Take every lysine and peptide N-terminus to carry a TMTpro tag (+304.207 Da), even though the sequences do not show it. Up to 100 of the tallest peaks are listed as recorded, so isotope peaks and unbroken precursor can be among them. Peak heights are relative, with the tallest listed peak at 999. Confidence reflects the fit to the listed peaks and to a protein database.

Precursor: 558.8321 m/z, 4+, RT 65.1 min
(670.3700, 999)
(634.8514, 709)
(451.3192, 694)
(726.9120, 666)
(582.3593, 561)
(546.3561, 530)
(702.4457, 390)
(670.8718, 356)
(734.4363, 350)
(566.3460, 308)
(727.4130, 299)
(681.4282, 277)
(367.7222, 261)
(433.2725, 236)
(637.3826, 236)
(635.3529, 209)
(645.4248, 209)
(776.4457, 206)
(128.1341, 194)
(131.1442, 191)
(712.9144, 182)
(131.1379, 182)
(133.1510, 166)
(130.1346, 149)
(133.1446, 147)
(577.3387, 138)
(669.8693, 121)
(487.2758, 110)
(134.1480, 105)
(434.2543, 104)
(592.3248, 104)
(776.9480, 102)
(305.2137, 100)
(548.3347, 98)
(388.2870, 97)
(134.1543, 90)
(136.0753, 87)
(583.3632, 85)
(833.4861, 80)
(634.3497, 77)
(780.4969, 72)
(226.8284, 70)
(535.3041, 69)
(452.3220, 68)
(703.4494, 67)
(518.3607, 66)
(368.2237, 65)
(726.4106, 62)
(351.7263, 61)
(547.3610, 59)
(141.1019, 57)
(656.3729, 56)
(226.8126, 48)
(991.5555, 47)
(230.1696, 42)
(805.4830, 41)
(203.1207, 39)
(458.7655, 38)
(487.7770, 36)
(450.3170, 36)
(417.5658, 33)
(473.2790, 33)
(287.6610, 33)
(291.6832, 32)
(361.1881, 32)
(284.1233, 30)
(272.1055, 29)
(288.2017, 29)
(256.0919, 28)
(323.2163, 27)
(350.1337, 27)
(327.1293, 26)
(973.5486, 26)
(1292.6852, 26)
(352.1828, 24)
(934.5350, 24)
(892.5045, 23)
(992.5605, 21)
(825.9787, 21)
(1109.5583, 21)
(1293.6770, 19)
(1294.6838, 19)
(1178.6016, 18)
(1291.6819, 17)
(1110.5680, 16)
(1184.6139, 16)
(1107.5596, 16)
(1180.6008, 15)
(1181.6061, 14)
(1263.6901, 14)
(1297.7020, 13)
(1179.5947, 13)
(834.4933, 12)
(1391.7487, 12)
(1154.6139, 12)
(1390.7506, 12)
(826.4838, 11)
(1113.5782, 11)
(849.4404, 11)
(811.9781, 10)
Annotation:
- 128.1341: reporter ion
- 130.1346: reporter ion
- 131.1379: reporter ion
- 131.1442: reporter ion
- 133.1446: reporter ion
- 133.1510: reporter ion
- 134.1480: reporter ion
- 134.1543: reporter ion
- 291.6832: y2++
- 305.2137: intact tag
- 434.2543: b1
- 451.3192: y1
- 452.3220: y1 isotope
- 535.3041: b2
- 548.3347: int KD
- 577.3387: b5++
- 582.3593: y2
- 583.3632: y2 isotope
- 592.3248: b3
- 634.8514: b6++
- 635.3529: b6++ isotope
- 670.3700: b7++
- 670.8718: b7++ isotope
- 681.4282: y3
- 726.9120: b8++
- 727.4130: b8++ isotope
- 776.4457: b9++
- 776.9480: b9++ isotope
- 780.4969: y4
- 825.9787: b10++
- 826.4838: b10++ isotope
Best candidate: ETGEKDALVVMK
Chance of being right: 0.99
Formula: C80[13C]21H173N17[15N]6O29S | Precursor error: -1.1 ppm | Neutral mass: 2231.299 Da | Order taken from the database: E4-K5
Probably mixed in: GAIVGMTGYGESAPADK, charge 4, m/z 558.80; its peaks: b2 433.2725, b3 546.3561, y2 566.3460, y3 637.3826, b4 645.4248, b5 702.4457, y4 734.4363, b6 833.4861, y6 892.5045, b7 934.5350, b8 991.5555, b9 1154.6139

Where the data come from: Proteolysis: trypsin. Analysis was carried out on Orbitrap Fusion Lumos.